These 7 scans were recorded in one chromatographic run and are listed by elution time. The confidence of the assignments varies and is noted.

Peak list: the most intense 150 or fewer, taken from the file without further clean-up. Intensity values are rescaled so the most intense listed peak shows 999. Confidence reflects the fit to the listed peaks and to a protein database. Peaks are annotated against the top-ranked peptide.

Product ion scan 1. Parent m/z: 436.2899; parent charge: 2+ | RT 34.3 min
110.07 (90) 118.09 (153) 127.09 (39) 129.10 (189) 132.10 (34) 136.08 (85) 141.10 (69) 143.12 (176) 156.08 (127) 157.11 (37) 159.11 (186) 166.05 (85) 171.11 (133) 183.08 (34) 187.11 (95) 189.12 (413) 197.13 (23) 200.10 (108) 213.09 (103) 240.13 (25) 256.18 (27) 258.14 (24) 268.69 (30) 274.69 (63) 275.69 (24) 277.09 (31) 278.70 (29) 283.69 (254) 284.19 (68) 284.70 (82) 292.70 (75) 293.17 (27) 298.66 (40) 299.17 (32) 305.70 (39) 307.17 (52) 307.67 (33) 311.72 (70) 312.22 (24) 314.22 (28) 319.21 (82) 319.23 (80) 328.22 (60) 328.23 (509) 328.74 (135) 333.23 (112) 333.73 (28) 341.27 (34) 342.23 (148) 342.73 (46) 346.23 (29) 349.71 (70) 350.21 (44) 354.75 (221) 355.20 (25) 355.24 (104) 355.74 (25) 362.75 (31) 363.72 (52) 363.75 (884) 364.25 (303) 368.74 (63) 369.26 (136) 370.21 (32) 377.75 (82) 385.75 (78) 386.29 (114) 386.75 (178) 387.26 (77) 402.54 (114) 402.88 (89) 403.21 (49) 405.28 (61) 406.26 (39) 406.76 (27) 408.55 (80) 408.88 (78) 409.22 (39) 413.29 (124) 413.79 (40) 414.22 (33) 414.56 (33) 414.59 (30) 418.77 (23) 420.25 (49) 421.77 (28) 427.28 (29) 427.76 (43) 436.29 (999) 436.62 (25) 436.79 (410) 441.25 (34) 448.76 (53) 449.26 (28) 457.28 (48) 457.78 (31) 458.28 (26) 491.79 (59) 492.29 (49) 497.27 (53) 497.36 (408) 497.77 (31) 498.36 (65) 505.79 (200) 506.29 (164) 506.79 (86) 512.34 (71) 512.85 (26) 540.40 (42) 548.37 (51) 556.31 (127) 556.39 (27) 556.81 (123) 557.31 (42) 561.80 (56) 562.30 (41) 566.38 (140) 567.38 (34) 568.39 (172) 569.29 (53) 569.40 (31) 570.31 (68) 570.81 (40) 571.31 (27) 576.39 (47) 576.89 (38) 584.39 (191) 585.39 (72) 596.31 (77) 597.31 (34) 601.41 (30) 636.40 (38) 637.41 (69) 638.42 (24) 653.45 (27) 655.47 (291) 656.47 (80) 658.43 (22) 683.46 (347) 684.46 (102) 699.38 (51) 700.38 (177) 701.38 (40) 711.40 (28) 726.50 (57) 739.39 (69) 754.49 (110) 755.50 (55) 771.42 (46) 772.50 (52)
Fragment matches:
118.09,y1
171.11,y2-H2O
189.12,y2
240.13,internal-SVA-H2O
256.18,b2
258.14,internal-SVA
283.69,b5-H2O++
284.19,b5-H2O++ isotope
292.70,b5++
333.23,b6-H2O++
333.73,b6-H2O++ isotope
341.27,a3
342.23,b6++
342.73,b6++ isotope
368.74,b7-H2O++
369.26,b3
377.75,b7++
497.36,b4
498.36,b4 isotope
556.39,a5
566.38,b5-H2O
567.38,b5-H2O isotope
584.39,b5
585.39,b5 isotope
683.46,b6
684.46,b6 isotope
726.50,a7
754.49,b7
755.50,b7 isotope
Assignment: RVLKSVAV
Reliability: 85%
Formula: C39H74N12O10 | Backbone bonds with an ion: 6 of 7 | Protein match: Mitochondrial ribosome-associated GTPase 1 (MTG1, Q9BT17) | Residues the ladder does not order: R1-V2

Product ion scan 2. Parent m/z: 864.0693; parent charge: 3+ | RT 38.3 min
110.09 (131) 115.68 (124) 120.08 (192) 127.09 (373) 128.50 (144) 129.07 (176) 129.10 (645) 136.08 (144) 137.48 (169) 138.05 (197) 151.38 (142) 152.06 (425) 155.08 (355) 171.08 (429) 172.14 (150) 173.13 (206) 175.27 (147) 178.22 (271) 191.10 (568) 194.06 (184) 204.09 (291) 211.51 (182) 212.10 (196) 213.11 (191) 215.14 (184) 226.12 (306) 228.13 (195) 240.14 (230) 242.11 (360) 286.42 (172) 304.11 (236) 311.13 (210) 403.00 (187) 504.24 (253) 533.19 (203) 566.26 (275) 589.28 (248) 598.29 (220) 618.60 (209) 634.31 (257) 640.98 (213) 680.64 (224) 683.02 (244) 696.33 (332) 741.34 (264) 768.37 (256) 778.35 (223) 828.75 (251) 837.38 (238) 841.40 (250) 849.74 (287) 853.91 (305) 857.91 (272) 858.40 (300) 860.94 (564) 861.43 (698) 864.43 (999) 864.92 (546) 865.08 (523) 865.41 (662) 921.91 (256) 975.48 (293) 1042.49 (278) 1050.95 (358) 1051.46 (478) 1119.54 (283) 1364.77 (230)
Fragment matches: no ion series assigned
Assignment: none found

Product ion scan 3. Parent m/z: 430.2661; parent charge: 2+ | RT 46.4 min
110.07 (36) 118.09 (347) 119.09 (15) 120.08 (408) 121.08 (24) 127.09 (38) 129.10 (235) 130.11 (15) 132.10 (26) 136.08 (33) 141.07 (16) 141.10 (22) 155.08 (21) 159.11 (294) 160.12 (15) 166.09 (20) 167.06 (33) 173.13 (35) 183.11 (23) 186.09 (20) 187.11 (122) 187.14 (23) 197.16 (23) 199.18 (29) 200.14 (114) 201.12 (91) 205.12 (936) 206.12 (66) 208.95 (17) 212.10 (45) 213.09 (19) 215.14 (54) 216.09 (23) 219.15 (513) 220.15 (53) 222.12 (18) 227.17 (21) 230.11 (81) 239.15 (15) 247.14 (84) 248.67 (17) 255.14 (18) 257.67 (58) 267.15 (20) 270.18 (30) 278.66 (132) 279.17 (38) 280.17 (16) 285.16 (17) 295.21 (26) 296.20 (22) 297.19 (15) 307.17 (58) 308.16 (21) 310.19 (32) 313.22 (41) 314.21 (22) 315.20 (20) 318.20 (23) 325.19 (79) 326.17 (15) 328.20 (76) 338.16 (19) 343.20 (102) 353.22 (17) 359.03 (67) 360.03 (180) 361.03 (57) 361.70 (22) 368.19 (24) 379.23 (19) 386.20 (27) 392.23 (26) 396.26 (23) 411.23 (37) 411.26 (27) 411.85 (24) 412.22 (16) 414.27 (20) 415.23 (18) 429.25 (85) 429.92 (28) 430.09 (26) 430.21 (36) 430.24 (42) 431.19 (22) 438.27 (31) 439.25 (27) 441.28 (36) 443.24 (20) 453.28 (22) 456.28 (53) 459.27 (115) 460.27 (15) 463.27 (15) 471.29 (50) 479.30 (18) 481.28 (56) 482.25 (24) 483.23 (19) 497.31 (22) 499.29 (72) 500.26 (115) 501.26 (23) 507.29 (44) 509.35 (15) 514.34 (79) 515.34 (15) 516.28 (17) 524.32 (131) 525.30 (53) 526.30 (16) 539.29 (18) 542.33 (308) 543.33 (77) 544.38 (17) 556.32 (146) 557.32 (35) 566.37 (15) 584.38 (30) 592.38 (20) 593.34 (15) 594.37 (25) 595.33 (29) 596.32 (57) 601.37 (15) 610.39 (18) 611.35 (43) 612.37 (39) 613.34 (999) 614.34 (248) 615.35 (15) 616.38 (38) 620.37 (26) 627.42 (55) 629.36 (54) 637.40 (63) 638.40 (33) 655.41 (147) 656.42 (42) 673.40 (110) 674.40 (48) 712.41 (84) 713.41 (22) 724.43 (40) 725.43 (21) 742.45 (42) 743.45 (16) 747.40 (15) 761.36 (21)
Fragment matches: no ion series assigned
Assignment: not identified

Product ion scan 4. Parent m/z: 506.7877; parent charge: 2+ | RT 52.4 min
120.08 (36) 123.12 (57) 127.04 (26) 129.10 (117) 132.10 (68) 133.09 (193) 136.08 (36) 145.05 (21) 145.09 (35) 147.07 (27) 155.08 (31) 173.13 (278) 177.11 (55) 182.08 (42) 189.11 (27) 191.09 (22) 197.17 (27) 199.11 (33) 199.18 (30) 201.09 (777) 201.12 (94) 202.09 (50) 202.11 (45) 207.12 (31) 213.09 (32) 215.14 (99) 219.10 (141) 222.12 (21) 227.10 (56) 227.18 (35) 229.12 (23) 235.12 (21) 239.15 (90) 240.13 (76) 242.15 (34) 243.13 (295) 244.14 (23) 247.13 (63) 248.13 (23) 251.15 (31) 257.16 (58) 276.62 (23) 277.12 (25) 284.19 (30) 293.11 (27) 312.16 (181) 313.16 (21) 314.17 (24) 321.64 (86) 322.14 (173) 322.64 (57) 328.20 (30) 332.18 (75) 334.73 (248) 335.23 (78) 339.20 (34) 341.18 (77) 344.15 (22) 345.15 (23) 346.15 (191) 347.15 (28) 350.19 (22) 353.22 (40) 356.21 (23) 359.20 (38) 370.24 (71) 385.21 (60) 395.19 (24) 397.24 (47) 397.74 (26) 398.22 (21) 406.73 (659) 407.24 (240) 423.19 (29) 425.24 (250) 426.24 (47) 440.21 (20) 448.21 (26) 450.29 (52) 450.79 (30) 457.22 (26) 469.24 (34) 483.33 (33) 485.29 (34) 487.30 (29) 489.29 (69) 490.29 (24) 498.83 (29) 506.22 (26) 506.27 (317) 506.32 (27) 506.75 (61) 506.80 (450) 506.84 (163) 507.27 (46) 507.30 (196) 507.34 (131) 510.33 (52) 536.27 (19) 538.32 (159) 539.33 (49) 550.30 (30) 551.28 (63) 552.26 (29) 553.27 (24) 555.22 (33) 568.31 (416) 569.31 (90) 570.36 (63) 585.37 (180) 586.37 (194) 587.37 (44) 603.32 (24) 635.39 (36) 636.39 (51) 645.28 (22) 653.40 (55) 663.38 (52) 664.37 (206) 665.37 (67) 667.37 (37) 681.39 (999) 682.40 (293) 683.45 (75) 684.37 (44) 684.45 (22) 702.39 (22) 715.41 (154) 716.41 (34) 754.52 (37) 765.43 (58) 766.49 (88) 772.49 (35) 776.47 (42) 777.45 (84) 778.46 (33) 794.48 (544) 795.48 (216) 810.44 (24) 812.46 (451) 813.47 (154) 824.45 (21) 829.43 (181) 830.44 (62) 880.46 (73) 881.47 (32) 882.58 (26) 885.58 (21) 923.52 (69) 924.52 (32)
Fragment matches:
201.09,y2-H2O
202.09,y2-H2O isotope
219.10,y2
239.15,b2-H2O
240.13,b2-NH3
257.16,b2
312.16,internal-PDV
313.16,internal-PDV isotope
314.17,y3-H2O
332.18,y3
397.74,b7++
425.24,internal-PDVI
426.24,internal-PDVI isotope
440.21,internal-QPDV
469.24,b4
538.32,internal-PDVIL
539.33,internal-PDVIL isotope
550.30,b5-H2O
551.28,b5-NH3
568.31,b5
569.31,b5 isotope
653.40,a6
663.38,b6-H2O
664.37,b6-NH3
665.37,b6-NH3 isotope
667.37,internal-PDVILE
681.39,b6
682.40,b6 isotope
776.47,b7-H2O
777.45,b7-NH3
778.46,b7-NH3 isotope
794.48,b7
795.48,b7 isotope
923.52,b8
924.52,b8 isotope
Assignment: KQPDVILEA
Reliability: 95%
Formula: C45H77N11O15 | Backbone bonds with an ion: 6 of 8 | Protein match: Utrophin (UTRN, P46939) | Residues the ladder does not order: K1-Q2, P3-D4

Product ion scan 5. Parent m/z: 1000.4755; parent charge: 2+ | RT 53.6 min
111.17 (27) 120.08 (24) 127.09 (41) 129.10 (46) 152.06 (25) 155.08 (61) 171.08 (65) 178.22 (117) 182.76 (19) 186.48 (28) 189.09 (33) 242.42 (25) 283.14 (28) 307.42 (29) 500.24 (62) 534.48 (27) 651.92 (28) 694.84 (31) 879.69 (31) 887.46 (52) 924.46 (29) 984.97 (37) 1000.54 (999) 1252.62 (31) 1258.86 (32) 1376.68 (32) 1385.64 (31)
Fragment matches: no ion series assigned
Assignment: no reliable match

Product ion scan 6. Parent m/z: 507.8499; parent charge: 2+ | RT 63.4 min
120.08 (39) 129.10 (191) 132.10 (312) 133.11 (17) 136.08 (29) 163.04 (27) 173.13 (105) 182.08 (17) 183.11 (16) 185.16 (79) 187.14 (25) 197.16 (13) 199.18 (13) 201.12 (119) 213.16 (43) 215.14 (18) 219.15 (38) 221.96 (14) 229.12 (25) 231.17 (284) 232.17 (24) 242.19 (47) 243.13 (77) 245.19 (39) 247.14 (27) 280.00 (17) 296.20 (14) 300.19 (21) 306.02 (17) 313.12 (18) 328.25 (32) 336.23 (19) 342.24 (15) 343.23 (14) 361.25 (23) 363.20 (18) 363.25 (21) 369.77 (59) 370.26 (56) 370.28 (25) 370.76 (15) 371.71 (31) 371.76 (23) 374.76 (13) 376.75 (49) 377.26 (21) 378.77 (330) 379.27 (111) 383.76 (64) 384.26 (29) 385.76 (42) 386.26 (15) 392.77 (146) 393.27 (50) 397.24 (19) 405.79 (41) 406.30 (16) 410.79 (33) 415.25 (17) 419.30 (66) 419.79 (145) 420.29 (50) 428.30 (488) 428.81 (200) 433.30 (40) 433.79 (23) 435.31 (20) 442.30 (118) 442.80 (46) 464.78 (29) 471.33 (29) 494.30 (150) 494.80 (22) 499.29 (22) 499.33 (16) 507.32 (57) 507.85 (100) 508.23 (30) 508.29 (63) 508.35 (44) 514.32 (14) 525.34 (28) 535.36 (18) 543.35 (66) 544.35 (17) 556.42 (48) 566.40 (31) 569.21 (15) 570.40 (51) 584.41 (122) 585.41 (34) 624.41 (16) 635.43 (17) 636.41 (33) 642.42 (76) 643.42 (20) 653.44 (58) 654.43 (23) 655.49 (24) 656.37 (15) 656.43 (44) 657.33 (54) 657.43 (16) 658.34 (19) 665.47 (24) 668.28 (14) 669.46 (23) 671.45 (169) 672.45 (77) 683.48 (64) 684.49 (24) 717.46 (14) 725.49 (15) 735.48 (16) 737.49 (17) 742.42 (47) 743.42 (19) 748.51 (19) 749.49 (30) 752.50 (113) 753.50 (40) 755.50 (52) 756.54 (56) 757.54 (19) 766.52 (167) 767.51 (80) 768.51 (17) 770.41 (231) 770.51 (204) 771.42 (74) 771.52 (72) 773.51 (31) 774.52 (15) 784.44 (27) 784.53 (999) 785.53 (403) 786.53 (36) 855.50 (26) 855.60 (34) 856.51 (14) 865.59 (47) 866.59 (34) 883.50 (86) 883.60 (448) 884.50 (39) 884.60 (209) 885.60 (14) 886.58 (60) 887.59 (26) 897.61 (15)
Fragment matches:
132.10,y1
133.11,y1 isotope
173.13,internal-IS-CO
183.11,internal-IS-H2O
187.14,internal-TI-CO
201.12,internal-IS
213.16,y2-H2O
215.14,internal-TI
231.17,y2
232.17,y2 isotope
242.19,b2
300.19,internal-SLV
336.23,b6++
343.23,internal-LKT
370.28,b3
383.76,b7-H2O++
384.26,b7-H2O++ isotope
392.77,b7++
393.27,b7++ isotope
415.25,internal-TISL
433.30,b8-H2O++
442.30,b8++
442.80,b8++ isotope
471.33,b4
499.33,precursor-NH3++
507.85,precursor++
508.35,precursor++ isotope
556.42,a5
566.40,b5-H2O
584.41,b5
585.41,b5 isotope
653.44,b6-H2O
654.43,b6-H2O isotope
671.45,b6
672.45,b6 isotope
755.50,y7-H2O
756.54,a7
757.54,a7 isotope
766.52,b7-H2O
773.51,y7
774.52,y7 isotope
784.53,b7
785.53,b7 isotope
786.53,b7 2nd isotope
855.60,a8
865.59,b8-H2O
866.59,b8-H2O isotope
883.60,b8
884.60,b8 isotope
885.60,b8 2nd isotope
Assignment: KLKTISLVI
Reliability: 98%
Formula: C48H91N11O12 | Backbone bonds with an ion: 7 of 8 | Protein match: Plectin (PLEC, Q15149) | Residues the ladder does not order: K1-L2

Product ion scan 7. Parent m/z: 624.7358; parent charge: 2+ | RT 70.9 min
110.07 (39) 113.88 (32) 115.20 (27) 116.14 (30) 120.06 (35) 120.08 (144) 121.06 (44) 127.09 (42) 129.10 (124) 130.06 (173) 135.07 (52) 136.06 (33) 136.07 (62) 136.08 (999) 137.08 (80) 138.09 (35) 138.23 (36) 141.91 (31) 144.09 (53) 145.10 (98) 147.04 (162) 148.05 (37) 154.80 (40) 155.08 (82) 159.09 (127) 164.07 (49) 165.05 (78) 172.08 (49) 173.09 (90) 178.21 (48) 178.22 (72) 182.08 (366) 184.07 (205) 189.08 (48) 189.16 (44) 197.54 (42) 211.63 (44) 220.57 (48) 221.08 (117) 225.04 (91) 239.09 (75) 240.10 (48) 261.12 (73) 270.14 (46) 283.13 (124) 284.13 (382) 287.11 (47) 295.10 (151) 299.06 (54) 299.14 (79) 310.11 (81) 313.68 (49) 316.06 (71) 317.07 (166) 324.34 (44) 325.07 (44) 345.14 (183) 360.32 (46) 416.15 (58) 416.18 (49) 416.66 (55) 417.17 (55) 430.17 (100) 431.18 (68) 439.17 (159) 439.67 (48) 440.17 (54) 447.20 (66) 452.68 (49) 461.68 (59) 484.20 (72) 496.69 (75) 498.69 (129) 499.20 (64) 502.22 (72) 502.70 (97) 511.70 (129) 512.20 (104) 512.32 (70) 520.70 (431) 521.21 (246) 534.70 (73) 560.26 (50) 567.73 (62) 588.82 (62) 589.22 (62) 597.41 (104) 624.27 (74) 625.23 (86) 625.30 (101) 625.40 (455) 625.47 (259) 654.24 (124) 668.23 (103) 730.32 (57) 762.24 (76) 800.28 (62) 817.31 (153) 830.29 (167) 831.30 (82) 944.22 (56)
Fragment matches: no ion series assigned
Assignment: unknown

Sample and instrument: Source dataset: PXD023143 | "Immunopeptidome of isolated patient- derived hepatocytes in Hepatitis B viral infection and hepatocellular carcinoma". Source species: Homo sapiens. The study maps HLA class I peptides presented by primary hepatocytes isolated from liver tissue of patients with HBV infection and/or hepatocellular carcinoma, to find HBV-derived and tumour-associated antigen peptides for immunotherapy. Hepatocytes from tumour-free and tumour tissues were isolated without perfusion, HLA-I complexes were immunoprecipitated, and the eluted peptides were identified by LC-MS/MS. Conditions of this sample: extract: HLA-I bound peptides (immunoprecipitation). A protease was not used on the sample before the peptides were measured. Spectra from Orbitrap Fusion Lumos, fragmentation method HCD.